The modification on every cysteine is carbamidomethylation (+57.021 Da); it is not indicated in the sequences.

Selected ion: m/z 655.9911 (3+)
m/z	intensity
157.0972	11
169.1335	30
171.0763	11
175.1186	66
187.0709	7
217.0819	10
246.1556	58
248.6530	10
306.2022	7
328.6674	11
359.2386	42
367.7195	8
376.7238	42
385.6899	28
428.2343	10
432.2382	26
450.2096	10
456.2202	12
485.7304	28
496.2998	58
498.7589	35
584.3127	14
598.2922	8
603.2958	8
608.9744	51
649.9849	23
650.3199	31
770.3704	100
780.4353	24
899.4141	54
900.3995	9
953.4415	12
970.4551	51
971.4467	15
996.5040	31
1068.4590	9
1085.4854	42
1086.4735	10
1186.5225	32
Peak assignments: 175.1186 is y1; 246.1556 is y2; 359.2386 is y3; 496.2998 is y4; 248.6530 is y4^2+; 328.6674 is y5^2+; 770.3704 is y6; 385.6899 is y6^2+; 899.4141 is y7; 450.2096 is y7^2+; 970.4551 is y8; 485.7304 is y8^2+; 1085.4854 is y9; 1186.5225 is y10; 608.9744 is y16^3+; 456.2202 is b4; 584.3127 is b5; 780.4353 is b7; 996.5040 is b9; 498.7589 is b9^2+; 1068.4590 is y9-NH3; 432.2382 is b8-H2O^2+; 171.0763 is a2; 649.9849 is precursor-H2O^3+; 650.3199 is precursor-NH3^3+; 187.0709 is internal-DA; 217.0819 is internal-TD
Rank 1: (+26.02)-DGTRKPVTDAENCHLAR
Confidence: 90%
Mods: an acetaldehyde adduct on the N-terminus
Theoretical neutral mass: 1964.9487 Da
Error: +1.4 ppm
Cleavages seen: 13 of 16
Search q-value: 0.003
From protein: Serotransferrin (TF, Q29443)
Organism: Bos taurus
Measured neutral mass: 1964.951 Da
Order not shown by the fragments: G2-R4, P6-V7

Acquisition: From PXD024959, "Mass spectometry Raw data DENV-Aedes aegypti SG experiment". Organisms in this study: Aedes aegypti and Dengue virus. Protein digestion was performed with trypsin.